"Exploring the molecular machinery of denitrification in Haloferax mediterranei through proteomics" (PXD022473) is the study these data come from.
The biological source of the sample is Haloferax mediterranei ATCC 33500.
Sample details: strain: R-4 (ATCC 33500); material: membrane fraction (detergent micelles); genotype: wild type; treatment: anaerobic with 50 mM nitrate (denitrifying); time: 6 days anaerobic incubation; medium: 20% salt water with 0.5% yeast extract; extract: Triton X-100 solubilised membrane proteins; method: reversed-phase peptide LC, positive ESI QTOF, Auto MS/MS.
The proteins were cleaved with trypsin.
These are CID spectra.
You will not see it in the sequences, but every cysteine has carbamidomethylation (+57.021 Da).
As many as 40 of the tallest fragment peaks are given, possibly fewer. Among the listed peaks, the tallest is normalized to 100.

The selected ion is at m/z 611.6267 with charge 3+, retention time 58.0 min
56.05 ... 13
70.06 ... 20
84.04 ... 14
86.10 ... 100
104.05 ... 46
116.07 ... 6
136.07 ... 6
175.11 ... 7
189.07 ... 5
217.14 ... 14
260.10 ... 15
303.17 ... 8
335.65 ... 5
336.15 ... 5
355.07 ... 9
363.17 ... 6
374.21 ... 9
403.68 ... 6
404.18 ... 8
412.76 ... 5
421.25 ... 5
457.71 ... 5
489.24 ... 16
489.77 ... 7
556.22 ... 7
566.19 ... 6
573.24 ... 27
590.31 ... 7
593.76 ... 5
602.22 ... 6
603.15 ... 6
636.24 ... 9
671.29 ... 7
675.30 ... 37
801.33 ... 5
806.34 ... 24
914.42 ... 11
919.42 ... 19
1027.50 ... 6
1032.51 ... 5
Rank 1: MQQGQPMIIMGEDAQR [probable]
PTMs: none
Elemental formula: C74H125N23O25S3
Theoretical neutral mass: 1831.8379 Da
Matched intensity: 71%
Bonds covered: 8 of 15
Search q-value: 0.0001
Taxon: Haloferax mediterranei
Measured neutral mass: 1831.858 Da
Ions assigned: [(70.06, "imm. P"), (84.04, "imm. E-H2O"), (86.10, "imm. L/I"), (104.05, "imm. M"), (189.07, "internal MG"), (260.10, "b2+"), (374.21, "y3+"), (403.68, "y7++"), (489.24, "y4+"), (556.22, "b5-NH3+"), (573.24, "b5+"), (675.30, "y6+"), (801.33, "b7+"), (806.34, "y7+"), (914.42, "b8+"), (919.42, "y8+"), (1027.50, "b9+"), (1032.51, "y9+")]